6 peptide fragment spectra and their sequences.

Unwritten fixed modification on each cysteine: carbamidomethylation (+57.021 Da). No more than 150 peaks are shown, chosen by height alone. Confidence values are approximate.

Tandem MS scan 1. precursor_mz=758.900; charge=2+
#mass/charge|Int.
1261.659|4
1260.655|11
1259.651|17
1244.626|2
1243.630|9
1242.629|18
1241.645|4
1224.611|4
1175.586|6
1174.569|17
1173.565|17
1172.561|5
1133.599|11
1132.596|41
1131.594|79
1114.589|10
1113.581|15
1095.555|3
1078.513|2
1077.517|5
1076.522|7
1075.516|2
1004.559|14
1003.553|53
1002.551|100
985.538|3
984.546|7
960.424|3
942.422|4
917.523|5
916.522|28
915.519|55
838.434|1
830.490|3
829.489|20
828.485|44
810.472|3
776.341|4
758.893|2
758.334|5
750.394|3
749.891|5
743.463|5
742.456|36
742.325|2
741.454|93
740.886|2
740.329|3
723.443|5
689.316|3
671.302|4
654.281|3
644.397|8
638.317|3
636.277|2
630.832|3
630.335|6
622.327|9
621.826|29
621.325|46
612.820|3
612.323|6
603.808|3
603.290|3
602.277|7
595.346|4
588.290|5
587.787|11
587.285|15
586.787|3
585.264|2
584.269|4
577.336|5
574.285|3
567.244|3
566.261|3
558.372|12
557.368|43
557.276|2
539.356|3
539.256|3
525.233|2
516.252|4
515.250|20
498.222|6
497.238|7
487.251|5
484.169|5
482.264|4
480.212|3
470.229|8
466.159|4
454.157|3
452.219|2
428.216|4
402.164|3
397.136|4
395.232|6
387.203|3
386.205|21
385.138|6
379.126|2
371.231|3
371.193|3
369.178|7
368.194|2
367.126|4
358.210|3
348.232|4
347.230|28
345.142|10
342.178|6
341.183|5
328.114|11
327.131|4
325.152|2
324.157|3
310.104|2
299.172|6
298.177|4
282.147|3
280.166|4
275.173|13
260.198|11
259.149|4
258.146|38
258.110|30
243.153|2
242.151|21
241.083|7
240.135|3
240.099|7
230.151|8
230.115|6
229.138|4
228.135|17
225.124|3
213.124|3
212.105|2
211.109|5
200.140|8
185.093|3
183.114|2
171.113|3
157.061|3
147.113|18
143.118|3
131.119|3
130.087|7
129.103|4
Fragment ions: 1002.55 is y_10 | 741.45 is y_7 | 1131.59 is y_11 | 915.52 is y_9 | 1003.55 is y_10 isotope | 621.33 is y_12-H2O²⁺ | 828.49 is y_8 | 557.37 is y_5 | 1132.60 is y_11 isotope | 258.15 is b_3 | 742.46 is y_7 isotope | 258.11 is int(QE) | 621.83 is y_12-H2O²⁺ isotope | 916.52 is y_9 isotope | 347.23 is y_3 | 386.21 is b_4 | 242.15 is int(IQ) | 829.49 is y_8 isotope | 515.25 is b_5 | 1242.63 is y_12-NH3 | 147.11 is y_1 | 1259.65 is y_12 | 1113.58 is y_11-H2O | 1004.56 is y_10 2nd isotope | 558.37 is y_5 isotope | 1133.60 is y_11 2nd isotope | 260.20 is y_2 | 1260.66 is y_12 isotope | 345.14 is int(QES) | 1114.59 is y_11-H2O isotope | 1243.63 is y_12-NH3 isotope | 622.33 is y_12-H2O²⁺ 2nd isotope | 230.15 is a_3 | 644.40 is y_6 | 497.24 is b_5-H2O | 369.18 is b_4-NH3 | 240.10 is int(QE-H2O) | 602.28 is b_6 | 984.55 is y_10-H2O | 130.09 is y_1-NH3 | 299.17 is int(GIQ) | 395.23 is int(PSPL) | 230.12 is int(QE-CO) | 498.22 is b_5-NH3 | 630.34 is y_12²⁺ | 917.52 is y_9 2nd isotope | 487.25 is a_5 | 743.46 is y_7 2nd isotope | 749.89 is precursor-H2O²⁺ | 723.44 is y_7-H2O | 129.10 is y_1-H2O | 259.15 is b_3 isotope | 1241.65 is y_12-H2O | 327.13 is int(QES-H2O) | 776.34 is b_8 | 298.18 is int(SPL) | 671.30 is b_7-H2O | 428.22 is int(GIQE) | 482.26 is int(PSPLS) | 280.17 is int(SPL-H2O) | 348.23 is y_3 isotope | 584.27 is b_6-H2O | 1261.66 is y_12 2nd isotope | 595.35 is int(PSPLSI) | 942.42 is b_10-H2O | 516.25 is b_5 isotope | 143.12 is int(GI-CO) | 358.21 is a_4 | 371.19 is int(IQE) | 810.47 is y_8-H2O | 171.11 is int(GI) | 574.29 is a_6 | 750.39 is precursor-H2O²⁺ isotope | 830.49 is y_8 2nd isotope | 689.32 is b_7 | 539.36 is y_5-H2O | 185.09 is int(SP) | 282.15 is int(PSP) | 630.83 is y_12²⁺ isotope | 240.14 is b_3-H2O | 960.42 is b_10 | 371.23 is y_7²⁺ | 1244.63 is y_12-NH3 2nd isotope | 368.19 is b_4-H2O | 243.15 is int(IQ) isotope
Peptide: SGIQESSSPSPLSIK, probability 0.99
Modifications: none
Explained intensity: 80%
Bonds covered: 11 of 14
Protein's organism: Homo sapiens

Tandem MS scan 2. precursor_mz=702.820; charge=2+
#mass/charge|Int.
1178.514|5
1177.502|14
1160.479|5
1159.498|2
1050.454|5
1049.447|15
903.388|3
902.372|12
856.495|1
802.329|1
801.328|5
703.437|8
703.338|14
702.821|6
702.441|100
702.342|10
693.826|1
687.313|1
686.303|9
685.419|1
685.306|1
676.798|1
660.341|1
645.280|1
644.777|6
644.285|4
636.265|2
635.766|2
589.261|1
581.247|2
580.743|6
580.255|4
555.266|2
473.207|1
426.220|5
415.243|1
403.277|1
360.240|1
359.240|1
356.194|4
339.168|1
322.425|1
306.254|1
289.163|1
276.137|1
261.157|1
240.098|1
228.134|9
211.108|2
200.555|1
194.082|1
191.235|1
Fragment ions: 1049.45 is y_8 | 1177.50 is y_9 | 902.37 is y_7 | 686.30 is y_5 | 228.13 is b_2 | 702.82 is precursor²⁺ | 644.78 is y_10-NH3²⁺ | 580.74 is y_9-NH3²⁺ | 426.22 is y_3 | 1178.51 is y_9 isotope | 801.33 is y_6 | 1050.45 is y_8 isotope | 1160.48 is y_9-NH3 | 580.26 is y_9-H2O²⁺ | 644.29 is y_10-H2O²⁺ | 356.19 is b_3 | 1159.50 is y_9-H2O | 211.11 is b_2-NH3 | 555.27 is y_4 | 581.25 is y_9-NH3²⁺ isotope | 693.83 is precursor-H2O²⁺ | 589.26 is y_9²⁺ | 645.28 is y_10-NH3²⁺ isotope | 802.33 is y_6 isotope | 687.31 is y_5 isotope | 289.16 is y_2 | 339.17 is b_3-NH3 | 276.14 is int(QF)
Peptide: VQQFTDMEHNR, probability 0.99
Modifications: none
Explained intensity: 46%
Bonds covered: 8 of 10
Protein's organism: Homo sapiens

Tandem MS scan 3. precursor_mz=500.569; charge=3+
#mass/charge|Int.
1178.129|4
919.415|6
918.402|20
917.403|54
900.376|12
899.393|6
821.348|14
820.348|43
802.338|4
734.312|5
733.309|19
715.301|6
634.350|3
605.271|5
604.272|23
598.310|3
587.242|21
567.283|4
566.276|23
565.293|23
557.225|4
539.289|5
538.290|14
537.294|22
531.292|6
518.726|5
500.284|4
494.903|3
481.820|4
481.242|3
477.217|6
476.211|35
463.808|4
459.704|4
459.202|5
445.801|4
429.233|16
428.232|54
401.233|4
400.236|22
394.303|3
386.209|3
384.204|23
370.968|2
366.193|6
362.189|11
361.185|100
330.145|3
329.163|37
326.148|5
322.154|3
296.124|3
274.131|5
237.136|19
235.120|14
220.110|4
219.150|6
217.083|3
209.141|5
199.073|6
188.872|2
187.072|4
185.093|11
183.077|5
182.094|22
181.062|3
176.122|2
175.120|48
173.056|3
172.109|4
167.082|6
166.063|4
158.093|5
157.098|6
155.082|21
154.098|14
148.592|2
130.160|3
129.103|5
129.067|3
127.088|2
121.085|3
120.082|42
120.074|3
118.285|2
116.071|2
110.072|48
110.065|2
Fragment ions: 361.19 is y_3 | 428.23 is b_4-H2O | 917.40 is y_8 | 175.12 is y_1 | 110.07 is immonium H | 820.35 is y_7 | 120.08 is immonium F | 329.16 is b_3-H2O | 476.21 is y_4 | 566.28 is b_5-NH3 | 565.29 is b_5-H2O | 604.27 is y_5 | 384.20 is int(FVH) | 182.09 is b_2-H2O | 587.24 is y_5-NH3 | 918.40 is y_8 isotope | 237.14 is int(VH) | 733.31 is y_6 | 429.23 is b_4-H2O isotope | 235.12 is int(HP) | 821.35 is y_7 isotope | 900.38 is y_8-NH3 | 362.19 is y_3 isotope | 185.09 is int(PS) | 157.10 is int(PS-CO) | 167.08 is int(PS-H2O) | 899.39 is y_8-H2O | 477.22 is y_4 isotope | 715.30 is y_6-H2O | 199.07 is int(SE-H2O) | 459.20 is y_8²⁺ | 158.09 is y_1-NH3 | 605.27 is y_5 isotope | 734.31 is y_6 isotope | 209.14 is int(VH-CO) | 183.08 is b_2-NH3 | 518.73 is y_9-H2O²⁺ | 459.70 is y_8²⁺ isotope | 802.34 is y_7-H2O | 172.11 is a_2 | 557.23 is int(PSEQD) | 187.07 is int(GE) | 567.28 is b_5-NH3 isotope | 322.15 is int(HPS) | 217.08 is int(SE) | 173.06 is int(DG) | 330.15 is b_3-NH3 | 121.09 is immonium F isotope | 176.12 is y_1 isotope
Peptide: QAFVHPSEQDGER, probability 0.99
Modifications: none
Explained intensity: 80%
Bonds covered: 7 of 12
Protein's organism: Homo sapiens

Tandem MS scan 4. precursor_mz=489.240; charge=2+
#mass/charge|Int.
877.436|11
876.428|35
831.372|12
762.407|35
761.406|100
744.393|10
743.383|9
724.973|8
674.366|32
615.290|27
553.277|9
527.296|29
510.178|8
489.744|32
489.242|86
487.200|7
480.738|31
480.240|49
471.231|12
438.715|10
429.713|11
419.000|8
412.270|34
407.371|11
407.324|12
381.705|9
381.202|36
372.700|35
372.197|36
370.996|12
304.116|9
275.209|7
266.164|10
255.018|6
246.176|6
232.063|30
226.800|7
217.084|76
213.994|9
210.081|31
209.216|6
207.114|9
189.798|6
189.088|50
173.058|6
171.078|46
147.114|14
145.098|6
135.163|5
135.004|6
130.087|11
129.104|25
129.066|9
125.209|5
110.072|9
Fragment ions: 761.41 is y_6 | 489.24 is precursor²⁺ | 217.08 is b_2 | 189.09 is a_2 | 480.24 is precursor-H2O²⁺ | 381.20 is y_6²⁺ | 372.20 is y_6-H2O²⁺ | 876.43 is y_7 | 762.41 is y_6 isotope | 412.27 is y_3 | 489.74 is precursor²⁺ isotope | 674.37 is y_5 | 480.74 is precursor-H2O²⁺ isotope | 527.30 is y_4 | 129.10 is y_1-H2O | 147.11 is y_1 | 831.37 is b_7 | 130.09 is y_1-NH3 | 429.71 is y_7-H2O²⁺ | 877.44 is y_7 isotope | 266.16 is int(HK) | 438.72 is y_7²⁺ | 743.38 is y_6-H2O | 381.71 is y_6²⁺ isotope | 304.12 is b_3 | 110.07 is immonium H | 487.20 is int(SFDH) | 275.21 is y_2
Peptide: TDSFDHKK, probability 0.99
Modifications: none
Explained intensity: 70%
Bonds covered: 7 of 7
Protein's organism: Homo sapiens

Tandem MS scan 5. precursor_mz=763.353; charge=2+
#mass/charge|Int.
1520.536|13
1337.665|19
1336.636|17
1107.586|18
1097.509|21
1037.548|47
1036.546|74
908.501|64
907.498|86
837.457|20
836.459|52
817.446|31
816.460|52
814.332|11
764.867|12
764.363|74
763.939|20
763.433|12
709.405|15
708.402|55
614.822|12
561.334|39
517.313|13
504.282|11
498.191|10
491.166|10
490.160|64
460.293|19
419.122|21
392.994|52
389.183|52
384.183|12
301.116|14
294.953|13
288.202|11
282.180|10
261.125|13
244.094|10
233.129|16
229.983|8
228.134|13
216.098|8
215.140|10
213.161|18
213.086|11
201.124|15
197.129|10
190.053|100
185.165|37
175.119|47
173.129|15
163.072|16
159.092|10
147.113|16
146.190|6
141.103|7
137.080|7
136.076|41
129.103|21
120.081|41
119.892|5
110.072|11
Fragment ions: 190.05 is b_1 | 907.50 is y_8 | 1036.55 is y_9 | 908.50 is y_8 isotope | 490.16 is b_4 | 708.40 is y_6 | 836.46 is y_7 | 175.12 is y_1 | 1037.55 is y_9 isotope | 120.08 is immonium F | 561.33 is y_5 | 419.12 is b_3 | 837.46 is y_7 isotope | 460.29 is y_4 | 1107.59 is y_10 | 1336.64 is y_12 | 709.41 is y_6 isotope | 301.12 is int(DNA) | 288.20 is y_2 | 491.17 is b_4 isotope
Peptide: [+42.0106]-M[+15.9949]DNAEAQFTTALR, probability 0.99
Modifications: acetylation on the N-terminus and oxidation on M1
Explained intensity: 51%
Bonds covered: 10 of 12
Protein's organism: Homo sapiens

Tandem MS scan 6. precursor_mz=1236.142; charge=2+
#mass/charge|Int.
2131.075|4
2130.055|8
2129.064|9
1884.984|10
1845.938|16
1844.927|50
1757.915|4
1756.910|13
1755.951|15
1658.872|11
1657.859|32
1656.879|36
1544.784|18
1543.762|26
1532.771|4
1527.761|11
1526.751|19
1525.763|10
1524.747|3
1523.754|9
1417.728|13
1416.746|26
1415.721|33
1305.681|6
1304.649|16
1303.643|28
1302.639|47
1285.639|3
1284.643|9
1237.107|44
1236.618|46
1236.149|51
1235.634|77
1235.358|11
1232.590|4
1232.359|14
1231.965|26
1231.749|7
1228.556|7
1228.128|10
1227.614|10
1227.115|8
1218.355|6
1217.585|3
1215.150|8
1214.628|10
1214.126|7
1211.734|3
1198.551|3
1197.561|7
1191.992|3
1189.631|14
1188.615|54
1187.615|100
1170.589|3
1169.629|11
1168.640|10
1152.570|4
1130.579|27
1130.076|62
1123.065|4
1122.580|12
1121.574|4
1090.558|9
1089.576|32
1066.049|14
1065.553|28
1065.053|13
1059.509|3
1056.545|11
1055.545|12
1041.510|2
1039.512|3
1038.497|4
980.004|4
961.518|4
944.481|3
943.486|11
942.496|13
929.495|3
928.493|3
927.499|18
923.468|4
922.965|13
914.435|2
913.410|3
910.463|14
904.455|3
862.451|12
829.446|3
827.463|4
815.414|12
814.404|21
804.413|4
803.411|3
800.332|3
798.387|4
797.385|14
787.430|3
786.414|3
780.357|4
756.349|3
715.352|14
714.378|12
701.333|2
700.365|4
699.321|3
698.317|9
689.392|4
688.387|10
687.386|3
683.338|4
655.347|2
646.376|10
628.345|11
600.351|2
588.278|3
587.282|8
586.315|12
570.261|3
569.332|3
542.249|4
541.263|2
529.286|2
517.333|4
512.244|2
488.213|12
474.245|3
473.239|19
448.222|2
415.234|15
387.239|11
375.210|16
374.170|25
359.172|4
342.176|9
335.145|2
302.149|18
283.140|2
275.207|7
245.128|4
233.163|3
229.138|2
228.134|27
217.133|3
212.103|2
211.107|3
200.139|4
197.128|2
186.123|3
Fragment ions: 1187.62 is y_10 | 1235.63 is precursor²⁺ | 1188.62 is y_10 isotope | 1302.64 is y_11 | 1656.88 is y_14 | 1415.72 is y_12 | 1303.64 is y_11 isotope | 1065.55 is y_18²⁺ isotope | 228.13 is b_2 | 1543.76 is y_13 | 374.17 is int(PFE) | 814.40 is b_7 | 473.24 is int(PFEV) | 1526.75 is y_13-NH3 | 927.50 is b_8 | 1304.65 is y_11 2nd isotope | 1755.95 is y_15 | 797.39 is b_7-NH3 | 1066.05 is y_18²⁺ 2nd isotope | 910.46 is b_8-NH3 | 1065.05 is y_18²⁺ | 815.41 is b_7 isotope | 714.38 is int(PFEVLQ) | 488.21 is int(NPFE) | 1055.55 is b_9 | 862.45 is y_7 | 1527.76 is y_13-NH3 isotope | 1056.55 is b_9 isotope | 1525.76 is y_13-H2O | 1168.64 is b_10 | 646.38 is y_5 | 1884.98 is y_16 | 1227.61 is precursor-NH3²⁺ isotope | 698.32 is b_6-NH3 | 1284.64 is y_11-H2O | 342.18 is b_3 | 1090.56 is y_9 | 1227.12 is precursor-NH3²⁺ | 275.21 is y_2 | 200.14 is a_2 | 517.33 is y_4 | 798.39 is b_7-NH3 isotope | 359.17 is int(NPF) | 245.13 is int(PF) | 961.52 is y_8 | 1170.59 is y_10-NH3 | 1285.64 is y_11-H2O isotope | 217.13 is int(PF-CO) | 699.32 is b_6-NH3 isotope | 211.11 is b_2-NH3 | 786.41 is a_7 | 474.25 is int(PFEV) isotope | 212.10 is int(NP) | 229.14 is b_2 isotope
Peptide: NLNPFEVLQIDPEVTDEEIKK as its M+1 isotope, probability 0.90
Modifications: none
Explained intensity: 48%
Bonds covered: 15 of 20
Protein's organism: Homo sapiens

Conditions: The sample was taken from Homo sapiens. Dissociation method: HCD.